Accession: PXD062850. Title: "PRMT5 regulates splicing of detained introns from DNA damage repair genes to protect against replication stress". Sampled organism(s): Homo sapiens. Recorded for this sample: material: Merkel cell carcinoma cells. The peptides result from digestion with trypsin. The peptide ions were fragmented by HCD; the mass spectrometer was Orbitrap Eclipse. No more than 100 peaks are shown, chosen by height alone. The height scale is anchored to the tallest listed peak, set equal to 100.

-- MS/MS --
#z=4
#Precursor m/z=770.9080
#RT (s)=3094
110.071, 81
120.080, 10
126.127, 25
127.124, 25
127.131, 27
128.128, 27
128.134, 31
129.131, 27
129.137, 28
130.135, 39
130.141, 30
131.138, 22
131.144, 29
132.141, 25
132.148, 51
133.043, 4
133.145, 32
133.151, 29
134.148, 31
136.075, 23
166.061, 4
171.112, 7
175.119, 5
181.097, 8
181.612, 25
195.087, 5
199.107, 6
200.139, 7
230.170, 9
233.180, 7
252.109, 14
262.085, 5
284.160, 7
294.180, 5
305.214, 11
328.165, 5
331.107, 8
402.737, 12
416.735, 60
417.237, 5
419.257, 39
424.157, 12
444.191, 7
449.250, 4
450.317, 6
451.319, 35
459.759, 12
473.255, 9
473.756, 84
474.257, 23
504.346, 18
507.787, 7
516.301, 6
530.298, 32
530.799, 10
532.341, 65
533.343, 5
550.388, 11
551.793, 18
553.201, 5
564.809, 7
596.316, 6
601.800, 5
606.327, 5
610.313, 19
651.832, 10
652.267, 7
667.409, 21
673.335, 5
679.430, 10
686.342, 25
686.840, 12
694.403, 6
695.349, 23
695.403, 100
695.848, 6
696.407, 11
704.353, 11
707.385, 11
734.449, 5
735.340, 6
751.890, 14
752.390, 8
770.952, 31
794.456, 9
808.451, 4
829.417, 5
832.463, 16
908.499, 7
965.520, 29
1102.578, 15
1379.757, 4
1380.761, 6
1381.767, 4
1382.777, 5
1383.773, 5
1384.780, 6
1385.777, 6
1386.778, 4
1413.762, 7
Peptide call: (+304.21)-NLYHNLC(+57.02)TSLFPTIHGNDEVK(+304.21) (very high, 99%)
Chemical formula: C125[13C]14H216N32[15N]4O40S
Calculated mass: 3079.6046 Da
Precursor mass error: -0.6 ppm
Matched intensity: 82%
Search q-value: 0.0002
Protein: DNA replication licensing factor MCM6 (MCM6, Q14566)
Position in protein: 345-365
Protein's organism: Homo sapiens
Neutral mass: 3079.603 Da
Peaks accounted for: {"110.071": "imm(H)", "120.080": "imm(F)", "126.127": "reporter", "127.124": "reporter", "127.131": "reporter", "128.128": "reporter", "128.134": "reporter", "129.131": "reporter", "129.137": "reporter", "130.135": "reporter", "130.141": "reporter", "131.138": "reporter", "131.144": "reporter", "132.141": "reporter", "132.148": "reporter", "133.043": "imm(C(cam))", "133.145": "reporter", "133.151": "reporter", "134.148": "reporter", "136.075": "imm(Y)", "171.112": "int. PT-CO", "181.097": "int. PT-H2O", "195.087": "int. HG", "199.107": "int. PT", "252.109": "int. HN", "262.085": "int. C(+57.02)T", "305.214": "intact tag", "416.735": "b4++", "417.237": "b4++ isotope", "419.257": "b1", "424.157": "int. HGND", "449.250": "int. PTIH", "451.319": "y1", "473.756": "b5++", "474.257": "b5++ isotope", "504.346": "a2", "530.298": "b6++", "530.799": "b6++ isotope", "532.341": "b2", "533.343": "b2 isotope", "550.388": "y2", "551.793": "y7++", "601.800": "b7-NH3++", "610.313": "b7++", "651.832": "b8-H2O++", "667.409": "a3", "679.430": "y3", "695.349": "b9-H2O++", "695.403": "b3", "695.848": "b9-H2O++ isotope", "696.407": "b3 isotope", "704.353": "b9++", "707.385": "y10++", "751.890": "b10-H2O++", "752.390": "b10-H2O++ isotope", "794.456": "y4", "832.463": "b4", "908.499": "y5", "965.520": "y6", "1102.578": "y7", "1413.762": "y10"}